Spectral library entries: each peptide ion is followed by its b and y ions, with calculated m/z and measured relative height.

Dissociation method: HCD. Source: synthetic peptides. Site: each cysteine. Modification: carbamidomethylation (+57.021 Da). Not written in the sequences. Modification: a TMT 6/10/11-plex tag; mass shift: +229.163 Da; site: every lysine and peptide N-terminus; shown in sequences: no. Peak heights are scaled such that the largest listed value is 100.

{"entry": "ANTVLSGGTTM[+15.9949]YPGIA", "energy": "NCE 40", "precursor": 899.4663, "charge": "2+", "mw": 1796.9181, "mzs": [203.139, 260.160, 301.207, 357.213, 415.250, 516.298, 520.277, 615.366, 728.450, 815.482, 872.504, 929.525, 1030.573, 1131.621, 1278.656], "intensities": [13, 5, 12, 48, 14, 50, 5, 100, 84, 40, 22, 28, 22, 20, 5], "ion": ["y2", "y3", "b1", "y4", "b2", "b3", "y5", "b4", "b5", "b6", "b7", "b8", "b9", "b10", "b11"]}

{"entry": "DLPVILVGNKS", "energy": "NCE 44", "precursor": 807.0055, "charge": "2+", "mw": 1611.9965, "mzs": [345.197, 458.281, 463.308, 555.334, 577.351, 634.372, 654.402, 733.441, 767.486, 846.525, 880.570, 959.609, 979.639, 1155.730], "intensities": [100, 31, 6, 17, 5, 17, 27, 11, 15, 7, 7, 5, 2, 3], "ion": ["b1", "b2", "y2", "b3", "y3", "y4", "b4", "y5", "b5", "y6", "b6", "y7", "b7", "y9"]}

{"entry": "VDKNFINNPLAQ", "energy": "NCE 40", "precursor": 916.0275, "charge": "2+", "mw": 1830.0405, "mzs": [147.076, 218.114, 329.239, 428.250, 444.266, 588.363, 645.385, 694.398, 702.406, 750.932, 801.523, 807.474, 915.566, 1062.635, 1175.719, 1289.762, 1403.805], "intensities": [6, 8, 12, 5, 29, 31, 64, 10, 100, 12, 4, 2, 12, 9, 3, 6, 4], "ion": ["y1", "y2", "b1", "y4", "b2", "b6++", "b7++", "y10++", "b8++", "b9++", "b3", "b10++", "b4", "b5", "b6", "b7", "b8"]}

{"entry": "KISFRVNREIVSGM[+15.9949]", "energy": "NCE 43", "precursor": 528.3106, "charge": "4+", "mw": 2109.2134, "mzs": [166.053, 223.075, 294.218, 310.107, 350.760, 364.243, 394.276, 435.280, 467.810, 487.314, 530.328, 568.022, 601.045, 630.056, 649.063, 652.416], "intensities": [100, 38, 35, 8, 22, 27, 41, 14, 16, 43, 51, 24, 16, 30, 19, 19], "ion": ["y1", "y2", "b1++", "y3", "b2++", "b5+++", "b3++", "b7+++", "b4++", "b8+++", "b9+++", "b10+++", "b11+++", "b12+++", "b13+++", "b7++"]}